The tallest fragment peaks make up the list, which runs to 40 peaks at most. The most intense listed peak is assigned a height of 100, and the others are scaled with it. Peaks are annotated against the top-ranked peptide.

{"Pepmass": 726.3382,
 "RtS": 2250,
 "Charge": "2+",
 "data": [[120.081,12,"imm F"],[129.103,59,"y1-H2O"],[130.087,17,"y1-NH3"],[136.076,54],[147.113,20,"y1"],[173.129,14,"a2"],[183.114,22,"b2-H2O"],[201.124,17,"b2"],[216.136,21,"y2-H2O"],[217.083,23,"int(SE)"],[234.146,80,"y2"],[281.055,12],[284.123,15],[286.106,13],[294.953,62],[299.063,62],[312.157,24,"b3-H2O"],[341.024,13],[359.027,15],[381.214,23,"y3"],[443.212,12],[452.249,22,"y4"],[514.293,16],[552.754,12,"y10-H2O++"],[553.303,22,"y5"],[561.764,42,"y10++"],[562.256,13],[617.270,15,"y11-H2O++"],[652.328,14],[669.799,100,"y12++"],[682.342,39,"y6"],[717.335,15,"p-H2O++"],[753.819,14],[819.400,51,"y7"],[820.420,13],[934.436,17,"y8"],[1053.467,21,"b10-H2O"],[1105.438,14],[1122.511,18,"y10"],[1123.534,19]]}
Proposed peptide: ISESTN(+0.98)HETAFSK (confidence 99%)
PTMs: deamidation on N6 | Formula: C61H94N16O25 | Calculated mass: 1450.6576 Da | Intensity explained: 66% | Bonds covered: 11 of 12 | Measured neutral mass: 1450.662 Da | Residues the ladder does not order: S4-T5

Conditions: Organism: Homo sapiens. For these spectra the fragmentation method was HCD.